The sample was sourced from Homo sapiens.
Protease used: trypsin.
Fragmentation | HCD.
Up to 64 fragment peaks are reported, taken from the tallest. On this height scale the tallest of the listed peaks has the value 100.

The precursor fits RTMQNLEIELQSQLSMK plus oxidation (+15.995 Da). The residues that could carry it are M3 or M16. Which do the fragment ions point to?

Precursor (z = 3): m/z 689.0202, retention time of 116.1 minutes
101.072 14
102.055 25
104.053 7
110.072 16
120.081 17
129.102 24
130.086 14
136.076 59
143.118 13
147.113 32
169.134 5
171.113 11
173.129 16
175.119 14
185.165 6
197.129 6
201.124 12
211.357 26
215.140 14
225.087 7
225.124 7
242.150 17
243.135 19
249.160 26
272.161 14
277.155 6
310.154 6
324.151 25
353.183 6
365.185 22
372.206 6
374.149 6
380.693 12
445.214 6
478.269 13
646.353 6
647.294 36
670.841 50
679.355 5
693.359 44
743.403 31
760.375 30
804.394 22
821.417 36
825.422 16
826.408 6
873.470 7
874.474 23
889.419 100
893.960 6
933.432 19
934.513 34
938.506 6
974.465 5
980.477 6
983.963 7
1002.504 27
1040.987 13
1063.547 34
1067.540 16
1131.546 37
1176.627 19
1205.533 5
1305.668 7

Answer: M3 (RTM[Oxidation]QNLEIELQSQLSMK). With the modification on M3 there is a fit to y6 at 693.359, b7 at 889.419 and b9 at 1131.546; with it on M16 there is not.

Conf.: 99%
Assignments: 101.072 immonium Q | 102.055 immonium E | 104.053 immonium M | 129.102 y1-H2O | 130.086 y1-NH3 | 147.113 y1 | 173.129 internal LS-CO | 201.124 internal LS | 215.140 internal LE-CO | 225.124 internal LE-H2O | 242.150 internal LQ | 243.135 internal LE | 324.151 b5++ | 365.185 y3 | 380.693 b6++ | 445.214 b7++ | 478.269 y4 | 647.294 b5 | 693.359 y6 | 760.375 b6 | 804.394 y7-NH3 | 821.417 y7 | 825.422 b7-CH4SO | 889.419 b7 | 938.506 b8-CH4SO | 1002.504 b8 | 1063.547 y9 | 1131.546 b9 | 1176.627 y10 | 1305.668 y11